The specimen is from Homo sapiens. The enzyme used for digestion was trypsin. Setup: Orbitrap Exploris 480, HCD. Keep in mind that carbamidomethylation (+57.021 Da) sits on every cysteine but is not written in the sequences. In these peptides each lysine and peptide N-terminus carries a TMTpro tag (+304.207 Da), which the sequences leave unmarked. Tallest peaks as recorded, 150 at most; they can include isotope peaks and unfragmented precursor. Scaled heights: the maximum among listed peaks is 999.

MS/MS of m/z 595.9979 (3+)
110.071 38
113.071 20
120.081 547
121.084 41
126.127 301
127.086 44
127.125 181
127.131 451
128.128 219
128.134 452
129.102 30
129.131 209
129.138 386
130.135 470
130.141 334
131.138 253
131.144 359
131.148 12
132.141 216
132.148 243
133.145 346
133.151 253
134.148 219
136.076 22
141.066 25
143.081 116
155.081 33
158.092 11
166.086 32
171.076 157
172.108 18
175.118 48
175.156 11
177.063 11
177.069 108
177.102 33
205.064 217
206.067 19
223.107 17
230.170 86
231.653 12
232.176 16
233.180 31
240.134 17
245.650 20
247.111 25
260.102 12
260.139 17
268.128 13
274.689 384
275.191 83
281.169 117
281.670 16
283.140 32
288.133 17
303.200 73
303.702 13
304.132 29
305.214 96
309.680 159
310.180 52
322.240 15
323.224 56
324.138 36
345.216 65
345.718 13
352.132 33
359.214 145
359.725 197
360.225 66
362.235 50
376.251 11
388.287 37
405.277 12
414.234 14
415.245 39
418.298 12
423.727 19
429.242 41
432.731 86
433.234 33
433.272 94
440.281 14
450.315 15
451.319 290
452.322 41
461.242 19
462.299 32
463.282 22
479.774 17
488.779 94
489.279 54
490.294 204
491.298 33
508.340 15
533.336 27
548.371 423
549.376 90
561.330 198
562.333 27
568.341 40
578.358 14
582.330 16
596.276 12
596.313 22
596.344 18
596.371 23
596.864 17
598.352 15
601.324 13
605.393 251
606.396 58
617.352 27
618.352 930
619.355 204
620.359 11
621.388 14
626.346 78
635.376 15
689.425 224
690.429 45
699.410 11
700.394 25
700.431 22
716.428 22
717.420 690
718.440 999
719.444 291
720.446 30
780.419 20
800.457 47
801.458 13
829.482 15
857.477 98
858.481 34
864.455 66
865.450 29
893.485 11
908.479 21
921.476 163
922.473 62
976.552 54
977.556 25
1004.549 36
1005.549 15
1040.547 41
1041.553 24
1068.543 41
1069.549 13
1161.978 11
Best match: GQAGVM[Oxidation]GFP[Oxidation]GPK
Assignment confidence: 0.90
Formula: C67[13C]14H130N16[15N]4O22S; Monoisotopic mass: 1784.9740 Da; Intensity explained: 84%; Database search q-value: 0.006; Protein's organism: Homo sapiens; Precursor neutral mass: 1784.972 Da; Order not fixed by the main ion series: none
Matched peaks:
| m/z | ion |
|---|---|
| 451.319 | y1 |
| 548.371 | y2 |
| 274.689 | y2++ |
| 605.393 | y3 |
| 303.200 | y3++ |
| 718.440 | y4 |
| 359.725 | y4++ |
| 362.235 | b1 |
| 490.294 | b2 |
| 561.330 | b3 |
| 618.352 | b4 |
| 717.420 | b5 |
| 864.455 | b6 |
| 921.476 | b7 |
| 1068.543 | b8 |
| 700.431 | y4-H2O |
| 601.324 | b4-NH3 |
| 699.410 | b5-H2O |
| 700.394 | b5-NH3 |
| 800.457 | b6-CH4SO |
| 857.477 | b7-CH4SO |
| 1004.549 | b8-CH4SO |
| 462.299 | a2 |
| 533.336 | a3 |
| 689.425 | a5 |
| 893.485 | a7 |
| 1040.547 | a8 |
| 127.086 | internal-GP-CO |
| 143.081 | internal-P[Oxidation]G-CO |
| 155.081 | internal-GP |
| 171.076 | internal-P[Oxidation]G |
| 177.069 | internal-M[Oxidation]G-CO |
| 205.064 | internal-M[Oxidation]G |
| 247.111 | internal-VM[Oxidation] |
| 268.128 | internal-P[Oxidation]GP |
| 304.132 | internal-GVM[Oxidation] |
| 352.132 | internal-M[Oxidation]GF |
| 120.081 | immonium F |
| 305.214 | whole tag |
| 126.127 | tag reporter |
| 127.125 | tag reporter |
| 127.131 | tag reporter |
| 128.128 | tag reporter |
| 128.134 | tag reporter |
| 129.131 | tag reporter |
| 129.138 | tag reporter |
| 130.135 | tag reporter |
| 130.141 | tag reporter |
| 131.138 | tag reporter |
| 131.144 | tag reporter |
| 131.148 | tag reporter |
| 132.141 | tag reporter |
| 132.148 | tag reporter |
| 133.145 | tag reporter |
| 133.151 | tag reporter |
| 134.148 | tag reporter |
| 121.084 | immonium F isotope |
| 206.067 | internal-M[Oxidation]G isotope |
| 275.191 | y2++ isotope |
| 303.702 | y3++ isotope |
| 360.225 | y4++ isotope |
| 452.322 | y1 isotope |
| 491.298 | b2 isotope |
| 549.376 | y2 isotope |
| 562.333 | b3 isotope |
| 606.396 | y3 isotope |
| 619.355 | b4 isotope |
| 620.359 | b4 2nd isotope |
| 690.429 | a5 isotope |
| 719.444 | y4 isotope |
| 720.446 | y4 2nd isotope |
| 801.458 | b6-CH4SO isotope |
| 858.481 | b7-CH4SO isotope |
| 922.473 | b7 isotope |
| 1005.549 | b8-CH4SO isotope |
| 1041.553 | a8 isotope |
| 1069.549 | b8 isotope |